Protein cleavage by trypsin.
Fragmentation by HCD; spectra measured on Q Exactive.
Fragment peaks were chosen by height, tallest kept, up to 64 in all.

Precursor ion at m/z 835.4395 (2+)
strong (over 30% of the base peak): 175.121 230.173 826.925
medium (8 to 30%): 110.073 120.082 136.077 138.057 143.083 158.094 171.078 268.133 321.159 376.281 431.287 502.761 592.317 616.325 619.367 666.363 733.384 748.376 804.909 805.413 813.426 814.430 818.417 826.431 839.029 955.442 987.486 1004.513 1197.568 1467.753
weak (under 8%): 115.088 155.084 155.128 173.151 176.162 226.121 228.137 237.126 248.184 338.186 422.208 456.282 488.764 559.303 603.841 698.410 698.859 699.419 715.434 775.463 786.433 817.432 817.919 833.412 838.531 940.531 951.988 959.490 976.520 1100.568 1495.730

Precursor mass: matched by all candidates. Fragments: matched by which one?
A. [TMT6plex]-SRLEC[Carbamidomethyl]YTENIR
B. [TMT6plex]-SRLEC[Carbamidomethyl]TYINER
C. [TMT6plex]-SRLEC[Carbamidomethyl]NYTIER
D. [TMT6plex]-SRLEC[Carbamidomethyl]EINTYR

Candidate D.

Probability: 99%
Annotation:
136.077,Y immonium
158.094,y1-NH3
175.121,y1
228.137,IN internal
230.173,tag ion
321.159,y2-NH3
338.186,y2
422.208,y3-NH3
456.282,b2-NH3
502.761,b6++
559.303,b7++
616.325,b8++
666.363,y5
698.410,b4-NH3
715.434,b4
748.376,b10++
826.431,parent-H2O++
826.925,parent-NH3++
955.442,y7
976.520,a6
987.486,b6-NH3
1004.513,b6
1100.568,b7-NH3
1197.568,y9